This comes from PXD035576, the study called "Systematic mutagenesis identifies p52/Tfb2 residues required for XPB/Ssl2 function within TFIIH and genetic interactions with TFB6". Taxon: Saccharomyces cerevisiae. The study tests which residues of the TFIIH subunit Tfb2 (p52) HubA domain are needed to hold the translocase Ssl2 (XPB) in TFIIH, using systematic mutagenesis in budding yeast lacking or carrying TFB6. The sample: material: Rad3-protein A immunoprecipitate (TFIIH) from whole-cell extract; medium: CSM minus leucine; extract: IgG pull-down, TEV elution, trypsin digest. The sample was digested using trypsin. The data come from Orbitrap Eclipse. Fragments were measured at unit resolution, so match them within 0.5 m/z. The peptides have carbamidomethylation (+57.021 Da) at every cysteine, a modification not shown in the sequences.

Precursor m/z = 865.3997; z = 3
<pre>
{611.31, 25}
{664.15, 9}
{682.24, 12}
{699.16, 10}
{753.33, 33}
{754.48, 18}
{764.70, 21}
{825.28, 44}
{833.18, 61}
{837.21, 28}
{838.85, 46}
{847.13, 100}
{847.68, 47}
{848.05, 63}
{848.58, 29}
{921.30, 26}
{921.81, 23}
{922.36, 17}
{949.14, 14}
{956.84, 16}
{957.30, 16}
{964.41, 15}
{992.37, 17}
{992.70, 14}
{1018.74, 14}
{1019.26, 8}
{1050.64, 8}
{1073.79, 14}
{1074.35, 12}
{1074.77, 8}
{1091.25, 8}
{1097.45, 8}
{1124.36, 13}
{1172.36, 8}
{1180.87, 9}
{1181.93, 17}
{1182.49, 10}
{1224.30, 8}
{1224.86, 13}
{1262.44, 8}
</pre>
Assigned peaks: 753.33 y7, 921.30 b19²⁺, 611.31 y5, 754.48 y7 isotope, 992.37 b21²⁺, 957.30 b20²⁺, 1124.36 b23²⁺, 1224.86 b25²⁺, 1074.35 b22²⁺, 682.24 y6
Proposed sequence: DAGVGVDDDHQSMAMAAVAAAYTLSK
Assignment confidence: highly likely, 90%
Modifications: none; Intensity explained: 21%; Backbone bonds with an ion: 6 of 25; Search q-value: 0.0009; Source protein: DNA-binding protein REB1 (REB1, P21538); Location: 154-179; Protein's organism: Saccharomyces cerevisiae; Neutral mass: 2593.177 Da; Stretches of unproven order: D1-A19, L24-S25